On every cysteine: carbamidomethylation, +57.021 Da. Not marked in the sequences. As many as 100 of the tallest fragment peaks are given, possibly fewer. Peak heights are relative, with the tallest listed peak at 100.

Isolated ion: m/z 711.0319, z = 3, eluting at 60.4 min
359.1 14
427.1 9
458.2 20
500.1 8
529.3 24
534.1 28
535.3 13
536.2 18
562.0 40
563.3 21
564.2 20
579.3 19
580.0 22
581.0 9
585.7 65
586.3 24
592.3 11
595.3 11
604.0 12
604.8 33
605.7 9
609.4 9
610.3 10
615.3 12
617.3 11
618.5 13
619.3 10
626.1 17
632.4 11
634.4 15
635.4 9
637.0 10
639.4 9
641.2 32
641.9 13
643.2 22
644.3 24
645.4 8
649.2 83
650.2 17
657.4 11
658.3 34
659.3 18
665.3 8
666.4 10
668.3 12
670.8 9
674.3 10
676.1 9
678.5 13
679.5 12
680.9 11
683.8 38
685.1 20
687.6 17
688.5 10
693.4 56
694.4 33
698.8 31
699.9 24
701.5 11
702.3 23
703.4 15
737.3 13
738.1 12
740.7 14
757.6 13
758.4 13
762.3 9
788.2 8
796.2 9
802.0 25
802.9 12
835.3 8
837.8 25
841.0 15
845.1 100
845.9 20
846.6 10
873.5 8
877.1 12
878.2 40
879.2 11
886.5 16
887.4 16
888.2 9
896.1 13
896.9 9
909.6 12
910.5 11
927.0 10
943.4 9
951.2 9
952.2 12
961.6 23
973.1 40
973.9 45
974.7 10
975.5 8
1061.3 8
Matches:
  VSPNYHLYSPSEVEAVIAR (prob. 0.99)
Elemental formula: C96H147N25O30; Backbone bonds with an ion: 8 of 18; Measured neutral mass: 2130.074 Da; Order taken from the database: V1-S2, P3-S9, P10-S11, E12-V13, A18-R19
Assignments:
mz,ion
359.1,y3
458.2,y4
529.3,y5
658.3,y6
886.5,y8
973.1,y17^2+
649.2,y17^3+
1061.3,b9
737.3,b13^2+
802.0,b14^2+
943.4,b17^2+
659.3,y6 13C

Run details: The proteins had been digested by trypsin. MS/MS fragmentation: CID. Expect fragment mass errors of up to 0.5 m/z.